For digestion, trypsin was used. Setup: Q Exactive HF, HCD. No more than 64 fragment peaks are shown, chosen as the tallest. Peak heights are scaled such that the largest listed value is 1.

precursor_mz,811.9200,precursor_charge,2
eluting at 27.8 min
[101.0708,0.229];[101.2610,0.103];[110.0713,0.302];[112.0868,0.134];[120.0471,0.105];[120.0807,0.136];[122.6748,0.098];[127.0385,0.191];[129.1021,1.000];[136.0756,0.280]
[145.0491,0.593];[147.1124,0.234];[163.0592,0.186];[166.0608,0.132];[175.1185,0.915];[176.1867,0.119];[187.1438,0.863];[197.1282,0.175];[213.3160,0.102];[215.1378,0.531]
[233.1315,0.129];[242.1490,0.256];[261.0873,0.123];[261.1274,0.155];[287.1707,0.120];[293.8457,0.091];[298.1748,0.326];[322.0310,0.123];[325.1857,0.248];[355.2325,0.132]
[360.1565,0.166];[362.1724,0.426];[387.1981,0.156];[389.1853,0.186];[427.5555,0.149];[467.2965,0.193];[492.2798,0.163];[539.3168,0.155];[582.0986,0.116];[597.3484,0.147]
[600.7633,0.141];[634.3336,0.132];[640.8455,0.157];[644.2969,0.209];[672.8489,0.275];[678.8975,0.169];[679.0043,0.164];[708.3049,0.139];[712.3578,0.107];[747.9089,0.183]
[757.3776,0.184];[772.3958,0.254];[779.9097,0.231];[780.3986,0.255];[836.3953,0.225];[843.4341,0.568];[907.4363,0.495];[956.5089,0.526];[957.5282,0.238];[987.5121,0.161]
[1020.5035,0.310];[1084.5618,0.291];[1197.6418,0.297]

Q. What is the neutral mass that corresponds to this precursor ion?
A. The expression (m/z − 1.00728) × 2 evaluates to 1621.825 Da.

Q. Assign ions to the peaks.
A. 175.1185 = y1+, 708.3049 = y5+, 836.3953 = y6+, 907.4363 = y7+, 1020.5035 = y8+, 215.1378 = b2+, 362.1724 = b3+, 387.1981 = y3-CH4SO+, 644.2969 = y5-CH4SO+, 772.3958 = y6-CH4SO+, 843.4341 = y7-CH4SO+, 956.5089 = y8-CH4SO+, 197.1282 = b2-H2O+, 298.1748 = b3-CH4SO+, 539.3168 = b5-CH4SO+, 187.1438 = a2+, 779.9097 = p-CH4SO++, 355.2325 = internal LQI, 389.1853 = internal M[Oxidation]LQ, 101.0708 = Imm-Q, 112.0868 = Imm-R-NH3

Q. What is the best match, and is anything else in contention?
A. TLM[Oxidation]LQIAKQEM[Oxidation]ER
How sure: good